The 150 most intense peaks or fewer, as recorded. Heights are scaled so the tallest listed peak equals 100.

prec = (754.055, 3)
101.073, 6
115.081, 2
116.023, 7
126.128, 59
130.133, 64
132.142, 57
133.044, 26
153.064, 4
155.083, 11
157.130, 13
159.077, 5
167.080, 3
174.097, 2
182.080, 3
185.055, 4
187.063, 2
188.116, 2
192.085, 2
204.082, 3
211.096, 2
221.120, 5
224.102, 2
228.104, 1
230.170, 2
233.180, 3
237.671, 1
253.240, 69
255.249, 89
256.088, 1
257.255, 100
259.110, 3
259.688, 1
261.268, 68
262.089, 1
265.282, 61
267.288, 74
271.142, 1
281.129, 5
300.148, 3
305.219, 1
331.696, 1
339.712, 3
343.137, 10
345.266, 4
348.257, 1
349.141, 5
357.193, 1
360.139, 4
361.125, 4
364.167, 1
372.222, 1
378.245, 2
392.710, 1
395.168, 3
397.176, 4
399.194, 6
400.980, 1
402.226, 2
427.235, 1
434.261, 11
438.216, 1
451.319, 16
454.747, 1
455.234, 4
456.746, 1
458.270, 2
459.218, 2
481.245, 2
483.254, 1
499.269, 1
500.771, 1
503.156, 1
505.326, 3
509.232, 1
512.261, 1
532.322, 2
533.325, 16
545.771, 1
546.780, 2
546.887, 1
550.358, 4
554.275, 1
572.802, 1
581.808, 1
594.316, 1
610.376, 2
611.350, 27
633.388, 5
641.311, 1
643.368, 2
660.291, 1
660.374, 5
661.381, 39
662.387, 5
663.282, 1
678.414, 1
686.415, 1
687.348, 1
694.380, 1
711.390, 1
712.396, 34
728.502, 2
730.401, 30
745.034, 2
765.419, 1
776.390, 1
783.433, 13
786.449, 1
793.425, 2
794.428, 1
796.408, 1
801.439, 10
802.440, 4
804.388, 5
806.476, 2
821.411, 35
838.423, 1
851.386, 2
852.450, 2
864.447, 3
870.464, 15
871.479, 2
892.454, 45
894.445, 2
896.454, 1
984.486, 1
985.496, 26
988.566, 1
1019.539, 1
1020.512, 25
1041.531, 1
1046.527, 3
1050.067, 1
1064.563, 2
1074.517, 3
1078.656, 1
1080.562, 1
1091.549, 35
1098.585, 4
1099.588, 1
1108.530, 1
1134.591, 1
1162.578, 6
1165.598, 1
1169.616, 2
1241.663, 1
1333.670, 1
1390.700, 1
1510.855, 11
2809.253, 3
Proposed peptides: {"(tmtpro)-EVQC(cam)AQAAIDSATC(cam)K(tmtpro)": "almost certain"}
Modified residues: a TMTpro tag on the N-terminus, carbamidomethylation on C4, carbamidomethylation on C14 and a TMTpro tag on K15 | Molecular formula: C81[13C]14H160N22[15N]4O32S2 | Theoretical neutral mass: 2259.1484 Da | Matched intensity: 44% | Cleavages seen: 14 of 14 | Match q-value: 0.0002 | Measured neutral mass: 2259.143 Da | Order taken from the database: none
Peak assignments:
  130.133 reporter ion
  126.128 reporter ion
  132.142 reporter ion
  892.454 b5
  661.381 b3
  821.411 b4
  1091.549 b7
  712.396 y3
  611.350 y2
  133.044 immonium C(cam)
  985.496 y6
  1020.512 b6
  451.319 y1
  533.325 b2
  870.464 y5
  783.433 y4
  434.261 b1
  1162.578 b8
  633.388 a3
  662.387 b3+i
  804.388 b4-17
  1098.585 y7
  1074.517 b7-17
  505.326 a2
  1169.616 y8
  852.450 y5-18
  643.368 b3-18
  694.380 y3-18
  1099.588 y7+i
  1080.562 y7-18
  765.419 y4-18
  271.142 internal-AQA
  1390.700 b10
  1134.591 a8
  594.316 y2-17

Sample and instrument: Organism(s): Cricetulus griseus. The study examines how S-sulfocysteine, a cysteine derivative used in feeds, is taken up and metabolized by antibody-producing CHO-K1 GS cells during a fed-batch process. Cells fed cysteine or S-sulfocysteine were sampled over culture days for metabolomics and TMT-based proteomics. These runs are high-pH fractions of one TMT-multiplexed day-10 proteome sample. Sample details: run type: fraction series; strain: CHO-K1 GS; material: cells; extract: tryptic peptides, high pH reversed-phase fraction; fraction: fraction 2. Proteolysis: trypsin. Data were collected on timsTOF Pro.